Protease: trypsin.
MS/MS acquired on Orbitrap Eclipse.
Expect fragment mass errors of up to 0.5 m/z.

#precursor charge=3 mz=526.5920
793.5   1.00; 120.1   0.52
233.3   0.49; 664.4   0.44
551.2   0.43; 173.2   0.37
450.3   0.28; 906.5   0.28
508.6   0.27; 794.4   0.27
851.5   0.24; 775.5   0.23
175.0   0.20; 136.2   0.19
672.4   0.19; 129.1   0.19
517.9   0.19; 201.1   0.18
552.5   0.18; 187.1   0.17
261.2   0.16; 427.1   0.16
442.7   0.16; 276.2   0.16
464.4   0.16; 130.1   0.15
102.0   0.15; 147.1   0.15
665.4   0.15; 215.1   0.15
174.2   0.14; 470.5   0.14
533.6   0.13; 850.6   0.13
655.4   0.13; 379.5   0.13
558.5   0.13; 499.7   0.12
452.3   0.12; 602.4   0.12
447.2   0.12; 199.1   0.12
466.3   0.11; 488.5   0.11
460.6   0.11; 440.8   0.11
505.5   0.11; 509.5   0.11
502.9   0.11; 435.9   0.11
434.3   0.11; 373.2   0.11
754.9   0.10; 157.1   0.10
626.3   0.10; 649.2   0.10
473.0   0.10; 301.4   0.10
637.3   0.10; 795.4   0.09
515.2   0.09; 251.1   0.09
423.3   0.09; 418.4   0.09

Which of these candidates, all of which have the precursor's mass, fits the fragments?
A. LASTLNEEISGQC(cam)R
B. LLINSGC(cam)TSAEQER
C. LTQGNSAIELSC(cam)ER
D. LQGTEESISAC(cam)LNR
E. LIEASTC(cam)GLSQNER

C.

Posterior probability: 0.99
Annotated peaks:
ion	m/z
y3-NH3	447.2
y3	464.4
b10-H2O(2+)	505.5
y4	551.2
y5	664.4
y5 M+1	665.4
b7	672.4
y6	793.5
y6 M+1	794.4
y7	906.5